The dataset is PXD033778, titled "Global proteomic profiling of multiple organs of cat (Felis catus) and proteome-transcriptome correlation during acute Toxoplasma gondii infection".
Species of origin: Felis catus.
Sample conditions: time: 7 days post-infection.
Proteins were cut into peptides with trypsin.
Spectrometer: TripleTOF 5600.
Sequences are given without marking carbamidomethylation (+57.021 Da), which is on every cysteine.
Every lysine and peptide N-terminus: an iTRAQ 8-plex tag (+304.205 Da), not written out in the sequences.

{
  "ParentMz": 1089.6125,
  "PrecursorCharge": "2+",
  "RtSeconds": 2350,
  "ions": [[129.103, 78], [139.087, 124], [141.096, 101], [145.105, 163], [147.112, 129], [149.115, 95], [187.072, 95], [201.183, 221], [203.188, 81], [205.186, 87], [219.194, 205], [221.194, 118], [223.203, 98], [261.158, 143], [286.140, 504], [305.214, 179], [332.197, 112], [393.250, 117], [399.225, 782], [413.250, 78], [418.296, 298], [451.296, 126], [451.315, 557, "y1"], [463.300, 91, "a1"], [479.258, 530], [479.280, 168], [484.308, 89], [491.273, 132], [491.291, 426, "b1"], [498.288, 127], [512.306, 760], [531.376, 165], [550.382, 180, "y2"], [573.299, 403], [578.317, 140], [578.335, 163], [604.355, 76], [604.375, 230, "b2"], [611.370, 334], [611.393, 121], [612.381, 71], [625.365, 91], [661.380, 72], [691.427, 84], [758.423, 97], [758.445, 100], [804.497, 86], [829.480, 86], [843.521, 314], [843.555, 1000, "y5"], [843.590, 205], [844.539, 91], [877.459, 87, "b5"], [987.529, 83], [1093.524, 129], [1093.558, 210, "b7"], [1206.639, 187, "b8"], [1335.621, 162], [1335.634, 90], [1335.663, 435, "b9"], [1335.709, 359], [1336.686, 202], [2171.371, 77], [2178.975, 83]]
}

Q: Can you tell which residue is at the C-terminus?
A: Lysine (K)

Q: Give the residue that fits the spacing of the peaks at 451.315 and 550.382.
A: The residue matching the gap of 99.067 is valine (V), residue mass 99.068.

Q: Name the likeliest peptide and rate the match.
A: WIGSETDLEPPVVK 0.99